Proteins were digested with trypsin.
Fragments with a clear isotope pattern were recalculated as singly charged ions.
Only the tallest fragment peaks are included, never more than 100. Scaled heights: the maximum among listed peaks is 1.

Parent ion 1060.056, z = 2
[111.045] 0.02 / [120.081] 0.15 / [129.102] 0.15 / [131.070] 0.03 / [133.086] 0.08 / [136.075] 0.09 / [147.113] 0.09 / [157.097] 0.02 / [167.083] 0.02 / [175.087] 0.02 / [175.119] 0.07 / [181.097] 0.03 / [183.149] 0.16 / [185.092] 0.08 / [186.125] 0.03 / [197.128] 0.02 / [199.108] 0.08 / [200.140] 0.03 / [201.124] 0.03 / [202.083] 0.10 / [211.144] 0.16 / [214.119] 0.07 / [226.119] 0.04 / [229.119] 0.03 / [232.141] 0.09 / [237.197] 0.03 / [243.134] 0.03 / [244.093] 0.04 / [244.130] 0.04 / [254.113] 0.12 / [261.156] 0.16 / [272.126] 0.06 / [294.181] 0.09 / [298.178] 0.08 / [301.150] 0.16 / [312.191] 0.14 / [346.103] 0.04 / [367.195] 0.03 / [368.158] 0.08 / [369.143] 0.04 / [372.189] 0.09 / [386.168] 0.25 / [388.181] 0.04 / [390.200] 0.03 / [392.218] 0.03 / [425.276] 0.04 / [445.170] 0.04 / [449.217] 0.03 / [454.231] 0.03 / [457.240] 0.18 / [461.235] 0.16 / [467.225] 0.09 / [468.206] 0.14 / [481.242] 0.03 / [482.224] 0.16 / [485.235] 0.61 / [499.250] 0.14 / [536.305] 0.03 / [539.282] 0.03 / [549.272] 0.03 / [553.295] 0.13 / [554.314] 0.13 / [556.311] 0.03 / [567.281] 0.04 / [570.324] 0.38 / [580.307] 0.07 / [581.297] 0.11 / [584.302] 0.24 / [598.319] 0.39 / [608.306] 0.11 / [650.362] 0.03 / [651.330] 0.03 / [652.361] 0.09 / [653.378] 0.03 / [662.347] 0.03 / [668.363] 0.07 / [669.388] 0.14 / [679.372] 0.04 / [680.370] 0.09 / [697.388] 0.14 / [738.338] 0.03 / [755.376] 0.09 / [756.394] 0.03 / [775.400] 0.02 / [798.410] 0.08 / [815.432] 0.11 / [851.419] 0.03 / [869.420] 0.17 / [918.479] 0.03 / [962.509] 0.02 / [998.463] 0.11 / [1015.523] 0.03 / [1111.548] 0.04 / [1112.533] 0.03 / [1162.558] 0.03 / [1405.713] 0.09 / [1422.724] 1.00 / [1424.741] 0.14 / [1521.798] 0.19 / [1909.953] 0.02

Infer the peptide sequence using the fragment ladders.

The precursor's neutral mass is 2118.097 Da, given m/z 1060.056 and charge 2+.

y-ion series, C-terminus onward, starting at 19.018 (water plus a proton):
y1 147.113: +128.095 = K
y2 261.156: +114.043 = N
y3 390.200: +129.044 = E
y4 461.235: +71.035 = A
y5 608.306: +147.071 = F
y6 755.376: +147.070 = F
y7 869.420: +114.044 = N
y8 998.463: +129.043 = E
y9 1111.548: +113.085 = L/I
y 1422.724: +311.176 = an unassigned stretch
y 1521.798: +99.074 = V
How far from the last y ion to MH+? 597.31 = an unassigned stretch

We read the b series from the N-terminus, starting from a proton (1.007):
b2 211.144: +210.137 = possibly L/I + P
b3 298.178: +87.034 = S
b5 499.250: +201.072 = possibly N + S
b6 598.319: +99.069 = V
b7 697.388: +99.069 = V

These singly charged ions give only part of the sequence: <210.137>S<201.072>VV<311.176>LENFFAENK. Mass does not tell L from I, so L stands for either.

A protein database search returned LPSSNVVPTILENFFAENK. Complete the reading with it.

Gap 210.137 -> LP (210.137)
Gap 201.072 -> SN (201.075)
Gap 311.176 -> PTI (311.185)
Total: 2118.100 Da calculated, 2118.097 Da from the precursor.

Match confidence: 0.99
Annotated peaks: 1422.72 is y12, 485.24 is internal PSSNV, 598.32 is b6, 570.32 is a6, 386.17 is internal PSSN, 584.30 is internal PSSNVV, 1521.80 is y13, 869.42 is y7, 461.24 is y4, 301.15 is internal SNV, 183.15 is a2, 211.14 is b2, 482.22 is b5-NH3, 261.16 is y2, 129.10 is y1-H2O, 120.08 is imm. F, 697.39 is b7, 312.19 is internal PTI, 669.39 is a7, 499.25 is b5, 554.31 is internal PTILE, 254.11 is internal PSS-H2O, 998.46 is y8, 608.31 is y5, 581.30 is b6-NH3, 202.08 is internal SN, 680.37 is b7-NH3, 294.18 is internal PTI-H2O, 147.11 is y1, 755.38 is y6, 372.19 is y3-H2O, 1405.71 is y12-NH3, 298.18 is b3, 199.11 is internal PT, 185.09 is internal PS, 580.31 is b6-H2O, 668.36 is internal PTILEN, 214.12 is internal NV, 272.13 is internal PSS, 679.37 is b7-H2O, 388.18 is internal SSNV, 425.28 is internal PTIL, 1111.55 is y9, 244.09 is internal EN, 244.13 is y2-NH3, 390.20 is y3, 481.24 is b5-H2O, 367.20 is b4-H2O, 851.42 is y7-H2O, 243.13 is internal LE, 186.13 is internal NV-CO, 181.10 is internal PT-H2O, 738.34 is y6-NH3, 197.13 is internal VP, 167.08 is internal PS-H2O, 157.10 is internal PS-CO